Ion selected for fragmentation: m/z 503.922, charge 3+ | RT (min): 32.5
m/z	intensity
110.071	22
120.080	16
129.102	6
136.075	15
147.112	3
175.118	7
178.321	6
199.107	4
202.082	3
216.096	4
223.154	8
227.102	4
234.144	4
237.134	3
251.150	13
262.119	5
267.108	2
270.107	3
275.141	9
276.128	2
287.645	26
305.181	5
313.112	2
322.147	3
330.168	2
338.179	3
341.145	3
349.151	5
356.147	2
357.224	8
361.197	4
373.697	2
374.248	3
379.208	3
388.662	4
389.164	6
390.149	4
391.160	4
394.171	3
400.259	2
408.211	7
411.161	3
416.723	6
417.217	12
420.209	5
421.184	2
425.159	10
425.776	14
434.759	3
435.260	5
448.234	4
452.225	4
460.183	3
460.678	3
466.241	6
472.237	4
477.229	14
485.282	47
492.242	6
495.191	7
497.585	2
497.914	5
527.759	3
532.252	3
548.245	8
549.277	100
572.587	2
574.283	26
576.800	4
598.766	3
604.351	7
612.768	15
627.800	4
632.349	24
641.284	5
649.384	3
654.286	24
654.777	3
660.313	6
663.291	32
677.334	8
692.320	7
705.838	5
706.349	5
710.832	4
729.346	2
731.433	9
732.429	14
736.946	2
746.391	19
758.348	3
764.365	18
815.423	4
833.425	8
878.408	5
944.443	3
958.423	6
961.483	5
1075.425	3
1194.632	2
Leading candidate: RSLQFNSQPNYR
Match confidence: near certain, 99%
Next best: none in contention
Modified residues: none
Calculated mass: 1508.7484 Da
Matched intensity: 45%
Bond coverage: 9 of 11
Protein match: Ketol-acid reductoisomerase, mitochondrial (FGENESH: predicted gene_1.723, A0A0K3C8D1)
Taxon: Rhodotorula toruloides
Order not fixed by the main ion series: R1-L3
Fragment annotation: 549.277 is y4; 485.282 is b4; 632.349 is b5; 746.391 is b6; 764.365 is y6; 120.080 is imm F; 136.075 is imm Y; 417.217 is b7^2+; 275.141 is y4^2+; 357.224 is b3; 833.425 is b7; 677.334 is y5; 408.211 is b7-H2O^2+; 175.118 is y1; 604.351 is a5; 660.313 is y5-NH3; 878.408 is y7; 349.151 is internal-FNS; 961.483 is b8; 262.119 is internal-FN; 497.914 is parent-H2O^3+; 452.225 is y3; 216.096 is internal-SQ; 472.237 is b8-H2O^2+; 815.423 is b7-H2O; 202.082 is internal-NS; 532.252 is y4-NH3; 338.179 is y2; 373.697 is b6^2+

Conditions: Species in the dataset: Yarrowia lipolytica and Rhodotorula toruloides. Sample details: strain: IFO0880; material: cells; method: label-free data-dependent acquisition, Orbitrap Fusion Lumos. Digestion enzyme: trypsin. For these spectra the fragmentation method was HCD.